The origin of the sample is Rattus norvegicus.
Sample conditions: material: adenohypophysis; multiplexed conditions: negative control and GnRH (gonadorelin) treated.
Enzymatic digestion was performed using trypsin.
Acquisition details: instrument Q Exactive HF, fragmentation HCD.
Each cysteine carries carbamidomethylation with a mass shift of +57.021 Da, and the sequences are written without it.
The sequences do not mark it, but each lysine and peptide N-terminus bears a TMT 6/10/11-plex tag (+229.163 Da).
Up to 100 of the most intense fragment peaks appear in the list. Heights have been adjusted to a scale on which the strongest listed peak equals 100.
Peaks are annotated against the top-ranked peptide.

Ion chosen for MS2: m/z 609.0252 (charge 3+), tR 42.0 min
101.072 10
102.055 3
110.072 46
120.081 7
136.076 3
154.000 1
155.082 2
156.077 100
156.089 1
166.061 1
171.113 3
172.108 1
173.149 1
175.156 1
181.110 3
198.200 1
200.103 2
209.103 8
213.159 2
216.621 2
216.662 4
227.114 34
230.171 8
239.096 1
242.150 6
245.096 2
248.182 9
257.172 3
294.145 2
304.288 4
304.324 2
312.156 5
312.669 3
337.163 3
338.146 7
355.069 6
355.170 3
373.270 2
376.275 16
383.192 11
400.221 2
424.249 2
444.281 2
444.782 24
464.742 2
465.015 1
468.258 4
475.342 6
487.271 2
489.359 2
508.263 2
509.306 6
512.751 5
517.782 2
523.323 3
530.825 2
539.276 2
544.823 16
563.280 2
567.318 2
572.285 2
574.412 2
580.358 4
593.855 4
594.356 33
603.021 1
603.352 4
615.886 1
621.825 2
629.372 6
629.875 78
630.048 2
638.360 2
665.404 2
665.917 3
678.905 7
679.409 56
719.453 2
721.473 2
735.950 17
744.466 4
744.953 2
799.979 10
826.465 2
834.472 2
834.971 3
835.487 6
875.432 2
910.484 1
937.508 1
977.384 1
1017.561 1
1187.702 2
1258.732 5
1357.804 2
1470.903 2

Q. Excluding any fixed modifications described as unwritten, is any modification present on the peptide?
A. No, nothing to report.

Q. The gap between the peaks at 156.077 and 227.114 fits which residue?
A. The residue mass of alanine (A) is 71.037, which matches the gap of 71.037.

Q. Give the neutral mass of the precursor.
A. The m/z less the proton mass (1.00728), all multiplied by 3, is 1824.054 Da.

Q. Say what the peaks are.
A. imm(Q) at 101.072 | imm(E) at 102.055 | imm(H) at 110.072 | y1 at 156.077 | int AV at 171.113 | int QA-CO at 172.108 | int QA at 200.103 | y2-H2O at 209.103 | int VL at 213.159 | y2 at 227.114 | tag ion at 230.171 | int LQ at 242.150 | y3-H2O at 337.163 | y3-NH3 at 338.146 | y3 at 355.170 | b4++ at 444.782 | y4 at 468.258 | b5++ at 509.306 | b6++ at 544.823 | y5 at 567.318 | b7++ at 594.356 | precursor-H2O+++ at 603.021 | precursor-NH3+++ at 603.352 | b8++ at 629.875 | y6 at 638.360 | b9++ at 679.409 | b10++ at 735.950 | b11++ at 799.979 | b12++ at 835.487 | y9 at 937.508 | b7 at 1187.702 | b8 at 1258.732 | b9 at 1357.804 | b10 at 1470.903

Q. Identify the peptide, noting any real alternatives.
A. SKVDEAVAVLQAH
Conf.: confident
Next best: none

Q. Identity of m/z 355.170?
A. m/z 355.170: y3, the last 3 residues (QAH), charge 1+.